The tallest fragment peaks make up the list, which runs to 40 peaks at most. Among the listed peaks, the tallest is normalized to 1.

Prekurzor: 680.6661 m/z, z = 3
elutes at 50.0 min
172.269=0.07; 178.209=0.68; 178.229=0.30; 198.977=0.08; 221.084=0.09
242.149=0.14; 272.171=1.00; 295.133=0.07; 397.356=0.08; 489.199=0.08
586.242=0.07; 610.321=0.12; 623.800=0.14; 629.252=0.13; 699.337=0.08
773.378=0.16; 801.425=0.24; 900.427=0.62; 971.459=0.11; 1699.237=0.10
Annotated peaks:
- 272.171: y2 +PR
- 900.427: y8
- 971.459: y9 +A
- 242.149: b2 +LQ
- 699.337: b6
Possible identities:
- LQAEEQQK(gg)APGEVMDPR (90%)
Precursor error: +1.1 ppm
Share of listed intensity explained: 45%
Cleavages seen: 5 of 16
Source protein: Vang-like protein 1 (VANGL1, Q8TAA9)
Organism: Homo sapiens
Measured neutral mass: 2038.976 Da
Order taken from the database: L1-Q2, A3-Q6, Q7-K8, P10-D15, P16-R17

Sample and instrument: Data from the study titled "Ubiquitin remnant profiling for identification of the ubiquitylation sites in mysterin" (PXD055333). In terms of species, the sample is from Homo sapiens. Recorded for this sample: strain: HEK293T; material: cells; genotype: mysterin RZ finger mutant (H4509A) overexpression; extract: K-ε-GG ubiquitin remnant peptide enrichment. The protease here was trypsin. For these measurements the instrument was Orbitrap Fusion Lumos and fragmentation was done by HCD.